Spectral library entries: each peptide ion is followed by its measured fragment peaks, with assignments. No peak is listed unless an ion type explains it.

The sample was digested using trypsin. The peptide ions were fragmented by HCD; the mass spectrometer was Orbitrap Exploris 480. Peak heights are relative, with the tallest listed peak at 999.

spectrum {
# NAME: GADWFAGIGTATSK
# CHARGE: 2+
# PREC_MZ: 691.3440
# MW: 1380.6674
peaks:
pk 1253.619 27 y12+, pk 1138.602 74 y11+, pk 952.515 759 y10+, pk 934.498 50 y10-H2O+, pk 805.446 999 y9+,
pk 800.378 16 b8-H2O+, pk 788.424 26 y9-NH3+, pk 787.436 70 y9-H2O+, pk 734.408 762 y8+, pk 716.397 40 y8-H2O+,
pk 705.300 26 b7+, pk 682.341 26 prec-H2O++, pk 677.392 116 y7+, pk 648.281 64 b6+, pk 630.267 22 b6-H2O+,
pk 620.290 39 a6+, pk 577.243 121 b5+, pk 564.302 490 y6+, pk 559.233 23 b5-H2O+, pk 549.247 116 a5+,
pk 520.222 20 int. ADWF, pk 507.281 82 y5+, pk 489.271 16 y5-H2O+, pk 449.184 51 int. DWF, pk 430.174 136 b4+,
pk 412.163 22 b4-H2O+, pk 406.232 97 y4+, pk 405.193 15 int. WFA, pk 402.179 263 a4+, pk 373.153 22 int. ADW,
pk 335.195 139 y3+, pk 334.157 66 int. WF, pk 306.162 84 int. WF-CO, pk 302.115 160 int. DW, pk 276.137 31 int. FAG,
pk 274.120 142 int. DW-CO, pk 244.094 205 b3+, pk 234.148 64 y2+, pk 219.113 20 int. FA, pk 159.092 651 imm W,
pk 147.114 47 y1+, pk 130.087 17 y1-NH3+, pk 129.103 35 y1-H2O+, pk 129.066 128 b2+, pk 120.082 37 imm F,
pk 101.071 72 a2+
}
ID confidence: 99%

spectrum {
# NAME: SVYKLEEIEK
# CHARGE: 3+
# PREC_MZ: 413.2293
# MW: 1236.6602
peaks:
pk 888.512 100 y7+, pk 760.413 583 y6+, pk 742.395 24 y6-H2O+, pk 647.327 111 y5+, pk 575.821 36 y9++,
pk 526.291 250 y8++, pk 518.286 62 y4+, pk 517.781 32 y8-NH3++, pk 501.219 27 int. EEIE, pk 500.275 36 y4-H2O+,
pk 444.758 246 y7++, pk 436.246 52 y7-NH3++, pk 405.253 28 int. YKL, pk 389.244 52 y3+, pk 372.179 75 int. LEE,
pk 292.168 111 int. YK, pk 276.159 54 y2+, pk 258.147 55 y2-H2O+, pk 243.137 36 int. LE, pk 215.141 26 int. LE-CO,
pk 187.108 95 b2+, pk 159.114 999 a2+, pk 147.113 132 y1+, pk 136.077 254 imm Y, pk 130.087 103 y1-NH3+,
pk 129.103 761 y1-H2O+, pk 102.055 32 imm E
}
ID confidence: 99%

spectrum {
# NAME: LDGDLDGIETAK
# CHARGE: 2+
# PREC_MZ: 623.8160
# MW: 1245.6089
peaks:
pk 1133.537 898 y11+, pk 1115.538 125 y11-H2O+, pk 1018.512 999 y10+, pk 1000.499 53 y10-H2O+, pk 961.486 160 y9+,
pk 846.461 567 y8+, pk 828.443 31 y8-H2O+, pk 733.377 820 y7+, pk 715.359 40 y7-H2O+, pk 686.303 41 b7+,
pk 658.308 31 a7+, pk 618.349 637 y6+, pk 561.326 75 y5+, pk 514.251 43 b5+, pk 486.256 90 a5+,
pk 448.243 325 y4+, pk 430.229 59 y4-H2O+, pk 401.169 373 b4+, pk 383.157 140 b4-H2O+, pk 373.173 53 a4+,
pk 319.200 246 y3+, pk 288.085 202 int. DGD, pk 286.141 205 b3+, pk 258.147 49 a3+, pk 243.135 62 int. IE,
pk 229.119 564 b2+, pk 218.150 116 y2+, pk 215.139 39 int. IE-CO, pk 201.125 627 a2+, pk 173.057 38 int. DG,
pk 147.113 179 y1+, pk 145.062 33 int. DG-CO, pk 130.087 64 y1-NH3+, pk 129.103 298 y1-H2O+, pk 102.055 39 imm E
}
ID confidence: 99%

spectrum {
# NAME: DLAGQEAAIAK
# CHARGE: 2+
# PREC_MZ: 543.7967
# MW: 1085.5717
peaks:
pk 858.473 476 y9+, pk 841.445 19 y9-NH3+, pk 787.435 439 y8+, pk 730.419 75 y7+, pk 602.354 159 y6+,
pk 473.310 107 y5+, pk 429.741 11 y9++, pk 402.272 60 y4+, pk 386.169 30 int. AGQE, pk 385.710 19 y8-NH3++,
pk 385.217 15 y8-H2O++, pk 365.706 23 y7++, pk 357.178 12 b4+, pk 356.705 30 y7-H2O++, pk 331.236 69 y3+,
pk 315.133 18 int. GQE, pk 300.156 56 b3+, pk 272.126 18 int. EAA, pk 257.127 25 int. AGQ, pk 229.119 484 b2+,
pk 218.151 106 y2+, pk 201.124 999 a2+, pk 186.088 20 int. GQ, pk 185.130 10 int. LA, pk 157.135 16 int. LA-CO,
pk 147.114 63 y1+, pk 130.087 32 y1-NH3+, pk 129.103 84 y1-H2O+, pk 129.067 26 int. AG, pk 101.072 26 imm Q
}
ID confidence: 99%